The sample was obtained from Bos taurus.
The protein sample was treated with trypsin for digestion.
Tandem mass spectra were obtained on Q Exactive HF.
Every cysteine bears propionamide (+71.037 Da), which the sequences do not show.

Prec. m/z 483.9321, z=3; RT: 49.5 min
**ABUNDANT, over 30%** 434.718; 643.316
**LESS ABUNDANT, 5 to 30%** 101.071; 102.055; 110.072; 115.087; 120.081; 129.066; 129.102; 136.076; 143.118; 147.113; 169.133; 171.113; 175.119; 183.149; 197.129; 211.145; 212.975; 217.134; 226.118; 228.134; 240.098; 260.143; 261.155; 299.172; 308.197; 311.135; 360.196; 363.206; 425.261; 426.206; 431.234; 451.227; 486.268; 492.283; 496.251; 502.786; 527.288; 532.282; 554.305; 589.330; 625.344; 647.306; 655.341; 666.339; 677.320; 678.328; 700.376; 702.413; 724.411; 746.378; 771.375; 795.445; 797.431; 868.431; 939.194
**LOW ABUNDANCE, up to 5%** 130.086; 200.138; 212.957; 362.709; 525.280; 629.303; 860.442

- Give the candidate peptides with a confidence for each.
  EQAVQVAVAELHR [99%]

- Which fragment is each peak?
  175.119 y1 | 425.261 y3 | 554.305 y4 | 625.344 y5 | 724.411 y6 | 362.709 y6 2+ | 795.445 y7 | 655.341 b6 | 502.786 y9-H2O 2+ | 240.098 b2-H2O | 311.135 b3-H2O | 102.055 a1 | 101.071 immonium Q | 110.072 immonium H

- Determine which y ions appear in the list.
  y1, y3, y4, y5, y6 and y7.